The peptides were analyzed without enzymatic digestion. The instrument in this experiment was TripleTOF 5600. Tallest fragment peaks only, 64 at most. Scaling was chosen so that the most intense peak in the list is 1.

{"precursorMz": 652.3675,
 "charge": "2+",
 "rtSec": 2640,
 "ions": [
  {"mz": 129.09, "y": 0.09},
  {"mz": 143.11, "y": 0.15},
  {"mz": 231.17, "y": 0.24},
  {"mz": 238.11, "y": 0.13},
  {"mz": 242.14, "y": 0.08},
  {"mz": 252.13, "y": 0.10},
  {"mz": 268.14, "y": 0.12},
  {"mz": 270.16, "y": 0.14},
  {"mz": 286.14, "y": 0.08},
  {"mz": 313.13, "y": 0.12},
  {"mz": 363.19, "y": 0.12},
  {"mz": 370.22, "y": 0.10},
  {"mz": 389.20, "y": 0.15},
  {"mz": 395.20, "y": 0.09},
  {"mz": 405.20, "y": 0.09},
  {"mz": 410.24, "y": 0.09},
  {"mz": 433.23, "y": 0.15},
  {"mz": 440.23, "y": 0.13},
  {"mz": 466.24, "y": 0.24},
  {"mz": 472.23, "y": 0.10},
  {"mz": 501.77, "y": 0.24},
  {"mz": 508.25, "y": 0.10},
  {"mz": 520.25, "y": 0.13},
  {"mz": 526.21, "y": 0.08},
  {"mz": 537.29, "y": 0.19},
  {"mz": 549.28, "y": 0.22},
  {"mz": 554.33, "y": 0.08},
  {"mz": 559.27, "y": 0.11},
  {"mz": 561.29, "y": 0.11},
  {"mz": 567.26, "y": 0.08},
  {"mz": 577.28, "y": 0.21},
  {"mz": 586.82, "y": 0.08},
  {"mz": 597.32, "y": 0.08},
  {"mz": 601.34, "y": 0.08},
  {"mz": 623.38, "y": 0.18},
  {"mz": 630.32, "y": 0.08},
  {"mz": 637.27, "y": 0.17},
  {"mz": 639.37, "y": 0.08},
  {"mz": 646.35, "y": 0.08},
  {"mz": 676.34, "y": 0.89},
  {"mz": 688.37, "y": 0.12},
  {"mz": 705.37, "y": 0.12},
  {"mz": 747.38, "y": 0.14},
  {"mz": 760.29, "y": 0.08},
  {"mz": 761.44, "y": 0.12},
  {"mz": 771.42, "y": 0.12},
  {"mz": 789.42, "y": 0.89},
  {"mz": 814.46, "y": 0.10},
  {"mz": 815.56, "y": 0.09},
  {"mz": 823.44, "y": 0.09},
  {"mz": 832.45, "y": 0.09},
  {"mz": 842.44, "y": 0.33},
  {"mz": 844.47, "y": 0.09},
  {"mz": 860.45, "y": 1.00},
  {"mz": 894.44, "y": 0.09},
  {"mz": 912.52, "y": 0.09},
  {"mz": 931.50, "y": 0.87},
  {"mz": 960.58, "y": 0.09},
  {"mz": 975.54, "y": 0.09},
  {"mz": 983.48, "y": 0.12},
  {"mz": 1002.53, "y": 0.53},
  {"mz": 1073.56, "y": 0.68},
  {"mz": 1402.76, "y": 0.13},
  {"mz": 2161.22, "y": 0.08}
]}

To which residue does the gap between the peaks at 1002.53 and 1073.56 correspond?
A difference of 71.03 is observed; it matches alanine (A), residue mass 71.04.

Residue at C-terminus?
Leucine or isoleucine, symbol L/I.

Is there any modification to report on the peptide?
The answer is no.

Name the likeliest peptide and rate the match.
  SPTAYGVIAAAAVL: 85%
  PSTAYGVIAAAAVL: 10%

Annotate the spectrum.
231.17: y2, 286.14: b3, 520.25: b5, 577.28: b6, 676.34: b7, 771.42: b8-H2O, 789.42: b8, 842.44: b9-H2O, 860.45: b9, 931.50: b10, 1002.53: b11, 1073.56: b12